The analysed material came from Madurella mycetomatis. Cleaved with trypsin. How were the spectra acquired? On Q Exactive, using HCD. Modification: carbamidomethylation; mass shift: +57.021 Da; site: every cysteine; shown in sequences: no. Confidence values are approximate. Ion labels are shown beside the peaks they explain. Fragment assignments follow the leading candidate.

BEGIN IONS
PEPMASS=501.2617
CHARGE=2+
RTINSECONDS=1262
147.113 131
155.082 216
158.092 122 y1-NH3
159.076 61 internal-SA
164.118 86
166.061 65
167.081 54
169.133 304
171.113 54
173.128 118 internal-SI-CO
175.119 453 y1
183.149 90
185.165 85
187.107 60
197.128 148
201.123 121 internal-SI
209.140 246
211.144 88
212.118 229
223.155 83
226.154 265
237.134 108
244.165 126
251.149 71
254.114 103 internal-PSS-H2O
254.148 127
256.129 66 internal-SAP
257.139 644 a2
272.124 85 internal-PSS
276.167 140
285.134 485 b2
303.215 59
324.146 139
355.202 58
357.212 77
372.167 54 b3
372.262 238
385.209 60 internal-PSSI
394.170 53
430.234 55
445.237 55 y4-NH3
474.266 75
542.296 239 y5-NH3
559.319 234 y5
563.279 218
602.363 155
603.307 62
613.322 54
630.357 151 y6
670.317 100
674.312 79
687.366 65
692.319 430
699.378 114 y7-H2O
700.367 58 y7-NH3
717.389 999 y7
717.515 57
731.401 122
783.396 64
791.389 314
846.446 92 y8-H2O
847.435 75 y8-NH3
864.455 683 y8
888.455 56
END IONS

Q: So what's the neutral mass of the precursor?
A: In daltons, 1000.509, from (m/z − 1.00728) × 2.

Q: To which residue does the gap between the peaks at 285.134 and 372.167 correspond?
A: That is a gap of 87.033, so it matches serine (S) (residue mass 87.032).

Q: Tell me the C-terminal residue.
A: Arginine, symbol R.

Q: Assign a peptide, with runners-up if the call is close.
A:
1) HFSAPSSIR 99%

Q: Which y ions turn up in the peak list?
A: y1, y5, y6, y7 and y8.

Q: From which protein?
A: KOW domain-containing protein (MMYC01_202025, A0A175WEX7), residues 23 to 31.

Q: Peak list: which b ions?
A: b2 and b3.